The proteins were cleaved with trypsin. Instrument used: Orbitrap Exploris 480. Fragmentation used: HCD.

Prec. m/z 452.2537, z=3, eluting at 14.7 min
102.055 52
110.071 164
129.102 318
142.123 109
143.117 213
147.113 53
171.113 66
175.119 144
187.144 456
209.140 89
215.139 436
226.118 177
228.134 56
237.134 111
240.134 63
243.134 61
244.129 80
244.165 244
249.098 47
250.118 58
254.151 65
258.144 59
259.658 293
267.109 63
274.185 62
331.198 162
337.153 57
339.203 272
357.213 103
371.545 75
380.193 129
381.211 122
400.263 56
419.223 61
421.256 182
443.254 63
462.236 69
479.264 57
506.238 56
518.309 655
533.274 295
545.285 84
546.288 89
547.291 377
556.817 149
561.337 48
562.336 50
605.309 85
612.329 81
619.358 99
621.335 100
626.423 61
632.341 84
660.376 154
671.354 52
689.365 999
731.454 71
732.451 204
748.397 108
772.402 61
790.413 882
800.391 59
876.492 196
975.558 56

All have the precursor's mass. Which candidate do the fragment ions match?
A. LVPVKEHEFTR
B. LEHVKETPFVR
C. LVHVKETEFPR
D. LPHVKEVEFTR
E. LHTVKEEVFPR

Choose B, LEHVKETPFVR. b and y ion matches: 2 for A, 16 for B, 2 for C, 2 for D and 5 for E.

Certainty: 99%
Peak assignments: {"518.309": "y_4", "215.139": "a_2", "259.658": "y_4++", "339.203": "int(VKE-H2O)", "876.492": "y_7", "421.256": "y_3", "110.071": "imm. H", "556.817": "y_9++", "175.119": "y_1", "380.193": "b_3", "748.397": "y_6", "357.213": "int(VKE)", "621.335": "y_10++", "619.358": "y_5", "612.329": "y_10-H2O++", "371.545": "y_9+++", "240.134": "b_4++", "274.185": "y_2", "419.223": "b_7++", "243.134": "b_2", "479.264": "b_4", "975.558": "y_8", "102.055": "imm. E"}